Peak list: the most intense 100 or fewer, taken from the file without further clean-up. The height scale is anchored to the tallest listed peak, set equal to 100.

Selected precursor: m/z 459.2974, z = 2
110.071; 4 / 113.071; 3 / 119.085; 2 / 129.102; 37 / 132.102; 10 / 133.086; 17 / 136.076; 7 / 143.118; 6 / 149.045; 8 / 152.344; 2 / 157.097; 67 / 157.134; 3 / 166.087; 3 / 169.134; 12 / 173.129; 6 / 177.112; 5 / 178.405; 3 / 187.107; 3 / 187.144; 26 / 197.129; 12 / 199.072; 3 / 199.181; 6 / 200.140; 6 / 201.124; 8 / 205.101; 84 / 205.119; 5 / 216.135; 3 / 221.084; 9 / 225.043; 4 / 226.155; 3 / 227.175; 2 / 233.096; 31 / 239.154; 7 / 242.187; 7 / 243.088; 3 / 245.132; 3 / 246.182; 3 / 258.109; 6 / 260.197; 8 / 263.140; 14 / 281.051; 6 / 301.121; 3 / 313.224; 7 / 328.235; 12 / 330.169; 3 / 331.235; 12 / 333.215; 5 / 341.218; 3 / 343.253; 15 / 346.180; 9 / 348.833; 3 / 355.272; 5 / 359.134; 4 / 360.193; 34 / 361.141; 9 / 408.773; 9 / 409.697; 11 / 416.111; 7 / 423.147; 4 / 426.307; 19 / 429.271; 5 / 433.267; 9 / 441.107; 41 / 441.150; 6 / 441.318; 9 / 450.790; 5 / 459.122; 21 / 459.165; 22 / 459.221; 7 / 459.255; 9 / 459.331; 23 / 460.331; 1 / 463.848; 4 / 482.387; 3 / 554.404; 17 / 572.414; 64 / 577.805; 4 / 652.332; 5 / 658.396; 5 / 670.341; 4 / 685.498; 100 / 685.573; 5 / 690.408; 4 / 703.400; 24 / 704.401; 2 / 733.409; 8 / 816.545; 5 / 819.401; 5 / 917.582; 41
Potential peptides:
- TMILKAKL (prob. 0.99)
Modifications: none | Elemental formula: C42H80N10O10S | Bond coverage: 6 of 7 | Protein: Ribosomal protein S6 kinase alpha-3 (RPS6KA3, P51812) | Taxon: Homo sapiens | Observed mass: 916.580 Da | Order not fixed by the main ion series: L4-K5
Peak identities: 132.10 is y1 | 205.10 is a2 | 233.10 is b2 | 242.19 is y2-H2O | 260.20 is y2 | 313.22 is y3-H2O | 328.24 is internal KAK | 331.24 is y3 | 343.25 is y6++ | 346.18 is b3 | 355.27 is internal ILK | 408.77 is y7++ | 426.31 is internal ILKA | 441.32 is y4-H2O | 572.41 is y5 | 658.40 is b6 | 685.50 is y6 | 816.55 is y7 | 917.58 is precursor

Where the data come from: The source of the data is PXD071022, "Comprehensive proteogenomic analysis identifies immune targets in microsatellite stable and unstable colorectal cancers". The origin of the sample is Homo sapiens. Sample details: material: primary tumor tissue (colon); clinical group: colorectal signet ring cell carcinoma; extract: HLA class I peptides (W6/32 immunoprecipitation). Protease digestion: not performed. Acquisition was done on Orbitrap Ascend.